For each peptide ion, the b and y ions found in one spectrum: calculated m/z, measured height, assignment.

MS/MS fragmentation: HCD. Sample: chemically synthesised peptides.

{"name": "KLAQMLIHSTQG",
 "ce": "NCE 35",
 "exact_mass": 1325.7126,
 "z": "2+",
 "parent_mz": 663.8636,
 "moz": [204.098, 242.186, 305.146, 313.223, 392.178, 441.282, 468.278, 511.794, 529.237, 562.318, 572.323, 626.348, 642.321, 685.407, 755.405, 798.491, 886.445, 935.549, 1022.582, 1085.541, 1198.625],
 "RelativeIntensity": [50, 33, 17, 22, 6, 6, 44, 28, 100, 11, 17, 11, 22, 28, 11, 67, 17, 22, 11, 28, 11],
 "ann": ["y2", "b2", "y3", "b3", "y4", "b4", "b8²⁺", "b9²⁺", "y5", "b10²⁺", "b5", "b11²⁺", "y6", "b6", "y7", "b7", "y8", "b8", "b9", "y10", "y11"]}

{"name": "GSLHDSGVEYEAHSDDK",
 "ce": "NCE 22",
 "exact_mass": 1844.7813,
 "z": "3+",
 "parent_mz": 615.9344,
 "moz": [262.140, 601.258, 672.295, 726.300, 792.832, 794.829, 850.345, 882.395],
 "RelativeIntensity": [56, 11, 11, 22, 100, 22, 11, 22],
 "ann": ["y2", "y5", "y6", "y13²⁺", "b15²⁺", "y14²⁺", "b16²⁺", "b9"]}

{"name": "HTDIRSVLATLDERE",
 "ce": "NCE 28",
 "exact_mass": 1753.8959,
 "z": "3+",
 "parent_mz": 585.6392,
 "moz": [148.060, 239.114, 304.162, 312.167, 354.141, 355.683, 381.685, 405.217, 433.204, 461.759, 497.277, 547.801, 548.231, 604.343, 644.846, 661.315, 661.857, 701.388, 726.378, 758.902, 762.363, 809.426, 833.400, 946.484],
 "RelativeIntensity": [20, 25, 12, 3, 37, 3, 3, 12, 100, 22, 19, 15, 12, 5, 2, 8, 71, 97, 5, 37, 25, 64, 12, 3],
 "ann": ["y1", "b2", "y2", "b5²⁺", "b3", "b6²⁺", "y6²⁺", "b7²⁺", "y3", "b8²⁺", "b9²⁺", "b10²⁺", "y4", "b11²⁺", "y11²⁺", "y5", "b12²⁺", "y12²⁺", "b13²⁺", "y13²⁺", "y6", "b7", "y7", "y8"]}

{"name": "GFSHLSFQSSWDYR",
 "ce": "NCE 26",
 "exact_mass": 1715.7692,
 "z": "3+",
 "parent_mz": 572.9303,
 "moz": [175.119, 205.097, 320.148, 338.182, 363.664, 388.690, 407.180, 429.188, 452.719, 453.209, 496.235, 542.272, 629.304, 639.289, 726.321, 756.847, 776.373, 813.353, 904.431, 941.411, 991.463, 1078.495],
 "RelativeIntensity": [7, 4, 6, 68, 7, 7, 2, 6, 13, 48, 6, 12, 29, 66, 50, 3, 27, 100, 17, 5, 6, 3],
 "ann": ["y1", "b2", "y4²⁺", "y2", "y5²⁺", "b7²⁺", "y6²⁺", "b4", "b8²⁺", "y3", "b9²⁺", "b5", "b6", "y4", "y5", "y12²⁺", "b7", "y6", "b8", "y7", "b9", "b10"]}

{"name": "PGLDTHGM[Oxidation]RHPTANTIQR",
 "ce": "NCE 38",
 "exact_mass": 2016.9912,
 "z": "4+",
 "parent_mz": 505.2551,
 "moz": [155.081, 175.119, 268.166, 303.178, 383.193, 416.262, 450.749, 463.223, 512.260, 517.309, 519.278, 559.762, 597.329, 621.299, 631.352, 640.987, 678.321, 699.357, 702.389, 751.352, 803.437, 900.490, 1037.549],
 "RelativeIntensity": [58, 100, 19, 26, 45, 29, 32, 4, 5, 34, 13, 12, 19, 4, 49, 5, 4, 16, 74, 7, 55, 62, 16],
 "ann": ["b2", "y1", "b3", "y2", "b4", "y3", "y8²⁺", "b13³⁺", "y13³⁺", "y4", "y9²⁺", "b10²⁺", "y10²⁺", "b6", "y5", "y17³⁺", "b7", "y12²⁺", "y6", "b14²⁺", "y7", "y8", "y9"]}

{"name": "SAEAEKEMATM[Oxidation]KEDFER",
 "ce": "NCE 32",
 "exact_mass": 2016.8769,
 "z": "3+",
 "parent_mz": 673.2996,
 "moz": [159.076, 175.119, 226.119, 288.119, 304.162, 359.156, 412.201, 451.230, 485.719, 488.199, 524.734, 536.242, 566.257, 571.761, 616.294, 637.281, 695.299, 701.802, 726.821, 745.336, 765.850, 784.334, 823.394, 830.371, 865.890, 876.377, 922.390, 930.411, 947.414, 970.430, 1048.462, 1071.478, 1142.515, 1273.555],
 "RelativeIntensity": [100, 42, 5, 43, 10, 18, 11, 46, 11, 7, 4, 19, 39, 9, 7, 16, 80, 14, 4, 15, 37, 5, 53, 24, 41, 11, 8, 41, 9, 11, 9, 11, 10, 5],
 "ann": ["b2", "y1", "y3²⁺", "b3", "y2", "b4", "y6²⁺", "y3", "y7²⁺", "b5", "b10²⁺", "y8²⁺", "y4", "y9²⁺", "b6", "y10²⁺", "y5", "y11²⁺", "b13²⁺", "b7", "y12²⁺", "b14²⁺", "y6", "y13²⁺", "y14²⁺", "b8", "b16²⁺", "y15²⁺", "b9", "y7", "b10", "y8", "y9", "y10"]}

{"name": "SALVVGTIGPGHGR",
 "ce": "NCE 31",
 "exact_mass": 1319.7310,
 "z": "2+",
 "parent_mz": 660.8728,
 "moz": [159.076, 175.119, 232.140, 272.160, 369.199, 371.229, 426.221, 470.297, 475.762, 523.274, 525.296, 527.319, 580.295, 581.838, 628.366, 693.379, 794.427, 851.448, 950.517, 1049.585, 1162.669],
 "RelativeIntensity": [10, 3, 5, 84, 2, 49, 6, 9, 12, 20, 9, 2, 52, 5, 4, 18, 18, 100, 76, 16, 2],
 "ann": ["b2", "y1", "y2", "b3", "y3", "b4", "y4", "b5", "y10²⁺", "y5", "y11²⁺", "b6", "y6", "y12²⁺", "b7", "y7", "y8", "y9", "y10", "y11", "y12"]}

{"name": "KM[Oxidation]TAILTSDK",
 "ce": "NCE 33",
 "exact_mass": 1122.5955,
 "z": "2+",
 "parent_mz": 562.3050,
 "moz": [147.113, 262.140, 276.138, 349.172, 377.185, 448.222, 450.219, 489.252, 561.307, 563.304, 674.391, 676.388, 747.425, 775.438, 848.472, 862.470, 977.497, 995.508],
 "RelativeIntensity": [40, 36, 14, 42, 3, 6, 57, 2, 19, 51, 17, 31, 33, 7, 100, 2, 12, 40],
 "ann": ["y1", "y2", "b2", "y3", "b3", "b4", "y4", "b9²⁺", "b5", "y5", "b6", "y6", "y7", "b7", "y8", "b8", "b9", "y9"]}